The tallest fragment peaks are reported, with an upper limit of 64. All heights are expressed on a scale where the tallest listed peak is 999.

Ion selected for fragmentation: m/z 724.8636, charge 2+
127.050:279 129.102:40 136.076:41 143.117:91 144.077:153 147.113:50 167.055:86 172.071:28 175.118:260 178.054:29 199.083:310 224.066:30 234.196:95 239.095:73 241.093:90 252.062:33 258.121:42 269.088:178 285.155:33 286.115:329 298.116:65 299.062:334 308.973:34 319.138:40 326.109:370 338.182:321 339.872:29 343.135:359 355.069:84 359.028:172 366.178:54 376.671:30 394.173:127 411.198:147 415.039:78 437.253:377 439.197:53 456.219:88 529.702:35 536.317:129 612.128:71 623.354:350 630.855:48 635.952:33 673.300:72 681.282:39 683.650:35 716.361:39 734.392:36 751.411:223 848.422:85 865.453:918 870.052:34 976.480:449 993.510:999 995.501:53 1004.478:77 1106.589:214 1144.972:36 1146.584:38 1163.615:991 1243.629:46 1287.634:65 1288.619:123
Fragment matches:
175.118	y1
338.182	y2
437.253	y3
536.317	y4
623.354	y5
751.411	y6
865.453	y7
993.510	y8
1106.589	y9
1163.615	y10
172.071	b1
286.115	b2
343.135	b3
456.219	b4
734.392	y6-NH3
848.422	y7-NH3
976.480	y8-NH3
1146.584	y10-NH3
269.088	b2-NH3
326.109	b3-NH3
439.197	b4-NH3
144.077	a1
258.121	a2
716.361	prec-NH3++
285.155	NGL internal
136.076	Imm-Y
Sequences that fit:
- [Carbamidomethyl]-NNGLQNQSVVYR (confidence 0.75)
Observed mass: 1447.713 Da

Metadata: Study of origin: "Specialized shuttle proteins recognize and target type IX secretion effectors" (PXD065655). Derived from Flavobacterium johnsoniae. Proteolysis was carried out with trypsin. MS/MS acquired on Q Exactive Plus. Fragment peaks have been charge-reduced to 1+ wherever their charge could be determined.